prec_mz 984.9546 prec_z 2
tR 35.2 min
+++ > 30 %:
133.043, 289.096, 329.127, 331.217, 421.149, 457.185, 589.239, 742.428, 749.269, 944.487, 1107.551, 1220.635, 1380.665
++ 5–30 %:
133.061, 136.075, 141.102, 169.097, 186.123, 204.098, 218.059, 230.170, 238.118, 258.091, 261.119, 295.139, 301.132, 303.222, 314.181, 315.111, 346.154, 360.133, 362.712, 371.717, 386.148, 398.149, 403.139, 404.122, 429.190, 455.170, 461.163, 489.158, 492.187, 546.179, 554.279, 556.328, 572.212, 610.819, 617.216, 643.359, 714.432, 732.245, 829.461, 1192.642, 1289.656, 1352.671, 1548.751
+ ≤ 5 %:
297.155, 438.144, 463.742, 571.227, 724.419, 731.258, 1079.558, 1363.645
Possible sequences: {"[TMT6plex]-TPQSVSDYIC[Carbamidomethyl]PAC[Carbamidomethyl]GAN": "99%"}
Modified residues: a TMT 6/10/11-plex tag on the N-terminus, carbamidomethylation on C10 and carbamidomethylation on C13
Molecular formula: C79[13C]4H130N21[15N]O29S2
Theoretical neutral mass: 1967.8920 Da
Precursor error: +1.3 ppm
Backbone bonds with an ion: 14 of 15
Observed mass: 1967.895 Da
Cleavage: one end was not made by the enzyme
Annotation: immonium C(cam) at 133.043; y_1 at 133.061; immonium Y at 136.075; int. PA-CO at 141.102; int. PA at 169.097; y_2 at 204.098; int. C[Carbamidomethyl]G at 218.059; cleaved tag at 230.170; int. C[Carbamidomethyl]P at 258.091; y_3 at 261.119; int. AC[Carbamidomethyl]G at 289.096; a_1 at 303.222; int. C[Carbamidomethyl]PA at 329.127; b_1 at 331.217; int. AC[Carbamidomethyl]GA at 360.133; int. PAC[Carbamidomethyl]G at 386.148; y_4-H2O at 403.139; y_4-NH3 at 404.122; y_4 at 421.149; int. PAC[Carbamidomethyl]GA at 457.185; int. C[Carbamidomethyl]PAC[Carbamidomethyl] at 489.158; y_5 at 492.187; b_3 at 556.328; y_6-NH3 at 572.212; y_6 at 589.239; b_4 at 643.359; a_5 at 714.432; b_5-H2O at 724.419; y_7-NH3 at 732.245; b_5 at 742.428; y_7 at 749.269; b_6 at 829.461; b_7 at 944.487; a_8 at 1079.558; b_8 at 1107.551; a_9 at 1192.642; b_9 at 1220.635; a_10 at 1352.671; b_10-NH3 at 1363.645; b_10 at 1380.665; b_12 at 1548.751

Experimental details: organism=Oceanidesulfovibrio marinus. Sample conditions: run type: fraction series; strain: CS1; material: cells. Protease for the digest: trypsin. The instrument in this experiment was Q Exactive Plus; ions were fragmented by HCD.